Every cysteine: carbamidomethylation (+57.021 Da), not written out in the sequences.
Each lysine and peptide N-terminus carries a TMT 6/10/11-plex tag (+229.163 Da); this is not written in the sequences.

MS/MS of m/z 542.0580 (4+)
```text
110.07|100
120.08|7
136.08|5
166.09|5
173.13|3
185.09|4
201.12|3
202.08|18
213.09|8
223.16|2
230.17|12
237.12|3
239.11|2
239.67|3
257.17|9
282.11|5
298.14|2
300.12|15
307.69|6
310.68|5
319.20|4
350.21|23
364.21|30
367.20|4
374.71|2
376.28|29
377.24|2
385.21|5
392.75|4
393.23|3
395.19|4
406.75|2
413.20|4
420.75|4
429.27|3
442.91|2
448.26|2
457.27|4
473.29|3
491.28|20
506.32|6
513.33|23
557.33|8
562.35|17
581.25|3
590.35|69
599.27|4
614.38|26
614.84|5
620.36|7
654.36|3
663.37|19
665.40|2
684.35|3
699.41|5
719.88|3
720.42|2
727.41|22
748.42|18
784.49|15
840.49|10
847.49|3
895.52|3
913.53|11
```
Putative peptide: FNVHIPDSIEGITHK (99%)
Modified residues: only the fixed ones
Calculated mass: 2164.2046 Da
Error: -0.8 ppm
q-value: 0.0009
Precursor neutral mass: 2164.203 Da
Order taken from the database: S8-I9
Annotated peaks: 376.28 (y1 +K); 513.33 (y2 +H); 257.17 (y2++); 614.38 (y3 +T); 307.69 (y3++); 784.49 (y5 +GI); 392.75 (y5++); 913.53 (y6 +E); 457.27 (y6++); 557.33 (y8++ +SI); 614.84 (y9++ +D); 663.37 (y10++ +P); 377.24 (b1 +F); 491.28 (b2 +N); 590.35 (b3 +V); 727.41 (b4 +H); 364.21 (b4++); 840.49 (b5 +I); 420.75 (b5++); 719.88 (b11++); 895.52 (y6-H2O); 448.26 (y6-H2O++); 654.36 (y10-H2O++); 562.35 (a3); 699.41 (a4); 173.13 (internal SI-CO); 185.09 (internal PD-CO); 201.12 (internal SI); 213.09 (internal PD); 239.11 (internal TH); 282.11 (internal PDS-H2O); 300.12 (internal PDS); 413.20 (internal IPDS); 599.27 (internal PDSIEG); 110.07 (Imm-H); 120.08 (Imm-F); 230.17 (tag ion)

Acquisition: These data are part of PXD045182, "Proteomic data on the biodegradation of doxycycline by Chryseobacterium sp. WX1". Sample from Chryseobacterium sp. P567. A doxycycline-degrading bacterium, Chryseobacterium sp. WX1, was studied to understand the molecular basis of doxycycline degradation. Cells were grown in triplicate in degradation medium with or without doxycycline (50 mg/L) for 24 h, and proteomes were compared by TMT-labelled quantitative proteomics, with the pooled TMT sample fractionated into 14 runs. Recorded for this sample: strain: WX1; material: cells; time: 24 h; medium: doxycycline degradation medium. Proteins were digested with trypsin. Spectra were acquired by HCD fragmentation; the instrument was Orbitrap Exploris 480.